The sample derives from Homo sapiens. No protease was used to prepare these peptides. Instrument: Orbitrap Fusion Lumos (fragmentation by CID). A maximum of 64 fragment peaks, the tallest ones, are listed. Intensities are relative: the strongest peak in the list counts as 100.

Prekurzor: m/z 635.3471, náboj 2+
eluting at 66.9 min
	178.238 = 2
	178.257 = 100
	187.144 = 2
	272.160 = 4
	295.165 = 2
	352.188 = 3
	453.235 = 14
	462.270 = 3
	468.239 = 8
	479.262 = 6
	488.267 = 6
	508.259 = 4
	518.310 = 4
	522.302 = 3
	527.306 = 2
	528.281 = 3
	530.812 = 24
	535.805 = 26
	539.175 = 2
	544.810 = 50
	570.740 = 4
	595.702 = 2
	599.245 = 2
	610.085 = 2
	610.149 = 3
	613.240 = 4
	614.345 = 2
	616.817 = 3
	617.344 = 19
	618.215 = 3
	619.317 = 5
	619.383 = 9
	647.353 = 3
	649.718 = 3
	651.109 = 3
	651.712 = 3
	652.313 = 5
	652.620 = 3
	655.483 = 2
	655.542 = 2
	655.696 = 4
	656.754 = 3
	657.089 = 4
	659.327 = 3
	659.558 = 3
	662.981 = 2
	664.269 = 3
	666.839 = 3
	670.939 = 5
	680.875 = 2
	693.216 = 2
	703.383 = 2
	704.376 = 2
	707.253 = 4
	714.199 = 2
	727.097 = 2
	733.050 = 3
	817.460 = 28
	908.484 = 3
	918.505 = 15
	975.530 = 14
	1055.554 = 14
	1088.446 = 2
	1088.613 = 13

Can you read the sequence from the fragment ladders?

Neutral precursor mass: 1268.680 Da, from m/z 635.3471 at charge 2+.

y ions read from the C-terminal end; the starting point is water plus a proton (19.018):
y2 295.165: +276.147 = a gap that could be L/I + Y
y3 352.188: +57.023 = G
y4 453.235: +101.047 = T
y? 908.484: +455.249 = a stretch that the mass alone does not identify
y? 1055.554: +147.070 = F
What is left from the last y ion to MH+: 214.13 = a gap that could be L/I + T

b ladder, starting at 1.007 for a proton, read from the N-terminus:
b? 518.310: +517.303 = a stretch that the mass alone does not identify
b? 647.353: +129.043 = E
b? 704.376: +57.023 = G
b? 817.460: +113.084 = L/I
b? 918.505: +101.045 = T
b? 975.530: +57.025 = G
b? 1088.613: +113.083 = L/I
From the last b ion to the whole peptide (MH+, less water): 163.06 = Y

The complement of y 908.484 lies 156.10 from b 518.310: R

These steps get as far as (214.13 Da)FREGLTGLY, leaving the gaps open. Each L may be isoleucine.

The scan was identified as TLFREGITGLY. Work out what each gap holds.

214.13 = TL (calculated 214.132)
Calculated mass 1268.676 Da; observed 1268.680 Da.

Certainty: almost certain, 99%
Assigned peaks: 295.165 = y2, 352.188 = y3, 453.235 = y4, 908.484 = y8, 1055.554 = y9, 528.281 = y9++, 518.310 = b4, 647.353 = b5, 704.376 = b6, 817.460 = b7, 918.505 = b8, 975.530 = b9, 488.267 = b9++, 1088.613 = b10, 544.810 = b10++, 479.262 = b9-H2O++, 535.805 = b10-H2O++, 187.144 = a2, 272.160 = internal GIT